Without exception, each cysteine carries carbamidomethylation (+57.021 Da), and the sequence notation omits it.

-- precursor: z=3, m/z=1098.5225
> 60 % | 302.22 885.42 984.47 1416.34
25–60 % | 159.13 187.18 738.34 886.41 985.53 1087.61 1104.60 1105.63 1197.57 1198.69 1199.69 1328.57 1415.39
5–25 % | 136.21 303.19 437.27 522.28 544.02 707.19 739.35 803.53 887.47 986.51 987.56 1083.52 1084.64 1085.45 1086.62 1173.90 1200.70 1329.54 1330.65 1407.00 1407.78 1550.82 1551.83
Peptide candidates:
  SVDYPCLLRPSYVLSGSAMNVVFSEDEMK - 90%
Modifications: only the fixed ones
Mass error: +0.1 ppm
Intensity explained: 71%
Bond coverage: 13 of 28
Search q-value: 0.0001
Order not fixed by the main ion series: S1-V2, P5-L8, P10-V13, L14-A18, S24-E25, D26-K29
Peak identities: 136.21: immonium Y | 159.13: a2 | 187.18: b2 | 302.22: b3 | 437.27: a4 | 522.28: y4 | 738.34: y6 | 739.35: y6 M+1 | 885.42: y7 | 886.41: y7 M+1 | 984.47: y8 | 985.53: y8 M+1 | 1083.52: y9 | 1084.64: y9 M+1 | 1086.62: b9-H2O or y20-H2O^2+ | 1104.60: b9 | 1105.63: b9 M+1 | 1173.90: y21^2+ | 1197.57: y10 | 1198.69: y10 M+1 | 1328.57: y11 | 1329.54: y11 M+1 | 1415.39: y25^2+ | 1550.82: b13

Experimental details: Origin (species): Homo sapiens. The protease used was trypsin. Spectra were recorded on Orbitrap Fusion using HCD fragmentation. Expect fragment mass errors of up to 0.5 m/z.